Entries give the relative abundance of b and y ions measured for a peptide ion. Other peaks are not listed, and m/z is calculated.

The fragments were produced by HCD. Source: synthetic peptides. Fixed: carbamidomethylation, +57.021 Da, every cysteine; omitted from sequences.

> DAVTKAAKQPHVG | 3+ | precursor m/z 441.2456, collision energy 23
175.11|7.9 = y2
187.07|30.8 = b2
258.14|1.2 = b5++
269.14|1.9 = y5++
286.14|7.1 = b3
312.17|1.9 = y3
329.18|0.3 = b7++
333.19|2.1 = y6++
368.71|1.2 = y7++
387.19|1.7 = b4
393.23|0.4 = b8++
404.23|2.9 = y8++
409.22|12.3 = y4
457.26|4.6 = b9++
468.27|8.6 = y9++
515.28|0.4 = b5
518.80|66.2 = y10++
537.28|3.4 = y5
568.33|100.0 = y11++
574.31|24.3 = b11++
586.32|1.0 = b6
603.85|4.8 = y12++
657.36|1.5 = b7
665.37|1.4 = y6
736.41|1.3 = y7
785.45|2.0 = b8
807.45|3.0 = y8

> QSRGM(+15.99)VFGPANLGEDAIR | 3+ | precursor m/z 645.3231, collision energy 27
175.12|5.1 = y1
216.10|1.4 = b2
288.20|2.3 = y2
288.63|3.2 = b5++
330.67|0.9 = y6++
338.17|6.4 = b6++
359.24|7.6 = y3
372.20|0.9 = b3
387.21|2.1 = y7++
411.70|6.0 = b7++
429.22|0.8 = b4
440.21|9.0 = b8++
444.23|1.4 = y8++
474.27|7.1 = y4
488.74|11.4 = b9++
524.26|10.7 = b10++
528.28|35.2 = y10++
556.79|15.1 = y11++
576.26|5.7 = b5
581.28|19.5 = b11++
603.31|8.8 = y5
630.32|5.9 = y12++
637.82|28.1 = b12++
660.33|100.0 = y6
675.32|23.5 = b6
773.42|25.7 = y7
822.39|27.1 = b7
859.94|1.0 = y16++
879.41|44.2 = b8
880.43|18.9 = b17++
887.46|35.1 = y8
903.45|1.0 = y17++
958.50|10.5 = y9
1047.50|6.8 = b10
1055.55|15.1 = y10
1112.57|20.1 = y11
1161.55|5.1 = b11
1259.64|2.1 = y12

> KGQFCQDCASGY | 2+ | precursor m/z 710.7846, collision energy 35
182.08|100.0 = y1
186.12|4.8 = b2
239.10|69.9 = y2
314.18|14.4 = b3
326.13|17.1 = y3
375.17|2.3 = b6++
397.17|2.2 = y4
432.69|11.3 = b7++
461.25|21.3 = b4
512.70|2.1 = b8++
548.22|0.8 = b9++
557.20|1.2 = y5
591.74|1.4 = b10++
621.28|16.9 = b5
749.34|13.1 = b6
864.37|33.4 = b7
1024.40|12.4 = b8
1095.43|15.6 = b9
1182.47|7.9 = b10
1239.49|4.1 = b11

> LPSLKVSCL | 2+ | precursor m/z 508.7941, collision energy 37
132.10|22.4 = y1
211.14|21.4 = b2
270.18|2.5 = b5++
292.13|31.5 = y2
298.18|29.4 = b3
379.16|13.2 = y3
411.26|4.9 = b4
443.25|6.0 = b8++
452.25|52.8 = y8++
478.23|8.1 = y4
539.36|3.5 = b5
606.33|48.8 = y5
638.42|3.6 = b6
719.41|38.5 = y6
725.46|1.8 = b7
806.44|100.0 = y7
885.49|3.5 = b8
903.50|24.0 = y8

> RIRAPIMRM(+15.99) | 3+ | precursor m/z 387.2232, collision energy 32
166.05|39.0 = y1
213.65|100.0 = b3++
249.17|24.5 = b4++
270.19|19.5 = b2
297.70|4.9 = b5++
322.15|5.4 = y2
332.17|6.8 = y5++
354.24|46.3 = b6++
419.76|55.0 = b7++
453.19|37.1 = y3
497.81|14.4 = b8++
502.28|51.2 = y8++
566.28|16.3 = y4
663.33|14.3 = y5
734.37|3.5 = y6
838.51|2.8 = b7

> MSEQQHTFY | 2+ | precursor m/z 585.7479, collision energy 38
182.08|100.0 = y1
219.08|37.8 = b2
329.15|9.9 = y2
348.12|9.3 = b3
567.26|37.3 = y4
604.24|8.9 = b5
741.30|9.6 = b6
842.35|10.1 = b7
1039.45|21.1 = y8

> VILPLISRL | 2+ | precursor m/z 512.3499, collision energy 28
213.16|54.8 = b2
288.20|0.3 = y2
301.21|0.6 = y5++
326.24|8.7 = b3
349.73|51.0 = y6++
375.24|3.3 = y3
406.27|23.9 = y7++
423.30|0.7 = b4
446.80|0.1 = b8++
488.32|9.0 = y4
536.38|0.4 = b5
601.40|8.3 = y5
649.46|0.2 = b6
698.46|100.0 = y6
811.54|29.4 = y7
924.62|1.7 = y8